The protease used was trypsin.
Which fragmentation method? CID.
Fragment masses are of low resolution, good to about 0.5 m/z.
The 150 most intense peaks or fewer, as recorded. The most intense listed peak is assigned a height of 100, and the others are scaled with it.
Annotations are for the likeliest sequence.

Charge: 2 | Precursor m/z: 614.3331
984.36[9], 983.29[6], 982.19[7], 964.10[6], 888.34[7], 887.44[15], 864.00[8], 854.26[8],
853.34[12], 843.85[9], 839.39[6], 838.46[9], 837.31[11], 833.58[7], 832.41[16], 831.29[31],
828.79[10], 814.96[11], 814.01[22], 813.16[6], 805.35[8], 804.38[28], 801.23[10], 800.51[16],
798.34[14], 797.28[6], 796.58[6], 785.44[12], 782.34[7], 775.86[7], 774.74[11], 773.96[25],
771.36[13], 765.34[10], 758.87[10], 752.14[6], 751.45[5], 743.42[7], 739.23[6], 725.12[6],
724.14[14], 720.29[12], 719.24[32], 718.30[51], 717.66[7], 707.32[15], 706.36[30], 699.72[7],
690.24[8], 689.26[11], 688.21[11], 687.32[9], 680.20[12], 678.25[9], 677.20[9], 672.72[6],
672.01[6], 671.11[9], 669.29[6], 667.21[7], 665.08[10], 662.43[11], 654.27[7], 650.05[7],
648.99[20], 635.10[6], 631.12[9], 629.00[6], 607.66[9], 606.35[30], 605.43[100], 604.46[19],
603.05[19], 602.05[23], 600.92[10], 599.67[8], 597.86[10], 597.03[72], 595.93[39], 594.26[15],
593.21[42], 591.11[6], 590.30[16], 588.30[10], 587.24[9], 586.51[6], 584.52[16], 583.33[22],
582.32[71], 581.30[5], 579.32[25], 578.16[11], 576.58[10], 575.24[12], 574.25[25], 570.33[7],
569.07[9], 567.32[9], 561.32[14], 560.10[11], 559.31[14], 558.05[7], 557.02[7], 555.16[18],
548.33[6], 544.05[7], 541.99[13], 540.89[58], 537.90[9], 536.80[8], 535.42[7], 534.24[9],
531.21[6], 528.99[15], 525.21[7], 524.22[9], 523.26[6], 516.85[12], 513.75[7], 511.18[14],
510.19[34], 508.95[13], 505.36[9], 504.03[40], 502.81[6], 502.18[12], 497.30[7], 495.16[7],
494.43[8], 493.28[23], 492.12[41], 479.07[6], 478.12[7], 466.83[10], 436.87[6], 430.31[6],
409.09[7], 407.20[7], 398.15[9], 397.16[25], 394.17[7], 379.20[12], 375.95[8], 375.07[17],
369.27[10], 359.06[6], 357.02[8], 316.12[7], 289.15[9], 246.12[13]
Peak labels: 246.12 (y2) | 375.07 (y3) | 379.20 (b4-H2O) | 397.16 (b4) | 398.15 (b4 iso1) | 504.03 (y4) | 510.19 (b5) | 511.18 (b5 iso1) | 593.21 (b6-H2O) | 605.43 (parent-H2O^2) | 706.36 (b7-H2O) | 718.30 (y6) | 831.29 (y7) | 832.41 (y7 iso1) | 853.34 (b8) | 854.26 (b8 iso1)
Candidate: (pyro)-QIATLTLEEAR
ID confidence: 0.98
Chemical formula: C53H90N14O19
Theoretical neutral mass: 1226.6507 Da
Share of listed intensity explained: 22%
Backbone bonds with an ion: 5 of 10
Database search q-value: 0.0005
Observed mass: 1226.652 Da
Residues whose order the peaks leave open: Q1-T4, T6-L7, A10-R11